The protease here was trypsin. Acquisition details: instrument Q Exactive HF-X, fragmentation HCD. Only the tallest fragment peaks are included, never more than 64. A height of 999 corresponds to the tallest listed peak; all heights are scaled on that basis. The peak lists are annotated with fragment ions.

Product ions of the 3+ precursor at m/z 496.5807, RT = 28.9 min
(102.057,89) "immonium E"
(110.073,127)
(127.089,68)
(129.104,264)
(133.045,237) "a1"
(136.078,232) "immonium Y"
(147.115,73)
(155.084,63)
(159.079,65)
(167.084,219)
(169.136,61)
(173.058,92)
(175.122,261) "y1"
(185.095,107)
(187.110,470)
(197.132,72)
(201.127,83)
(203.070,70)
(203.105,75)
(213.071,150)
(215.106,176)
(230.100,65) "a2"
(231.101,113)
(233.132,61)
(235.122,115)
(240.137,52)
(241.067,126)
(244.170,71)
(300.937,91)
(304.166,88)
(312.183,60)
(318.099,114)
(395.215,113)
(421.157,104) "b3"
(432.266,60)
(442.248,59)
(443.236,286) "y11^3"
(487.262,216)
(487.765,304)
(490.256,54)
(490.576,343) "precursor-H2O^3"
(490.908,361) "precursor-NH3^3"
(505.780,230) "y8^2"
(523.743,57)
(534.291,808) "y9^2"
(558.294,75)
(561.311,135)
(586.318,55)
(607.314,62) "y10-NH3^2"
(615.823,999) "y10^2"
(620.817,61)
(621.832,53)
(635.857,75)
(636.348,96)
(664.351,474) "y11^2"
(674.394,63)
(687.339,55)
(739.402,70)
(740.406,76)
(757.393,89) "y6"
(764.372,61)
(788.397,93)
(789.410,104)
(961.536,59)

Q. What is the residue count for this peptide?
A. Length: 12 residues.

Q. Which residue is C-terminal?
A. R, arginine.

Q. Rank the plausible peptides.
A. {"C[Carbamidomethyl]PYGPRPEEQVR": "very high"}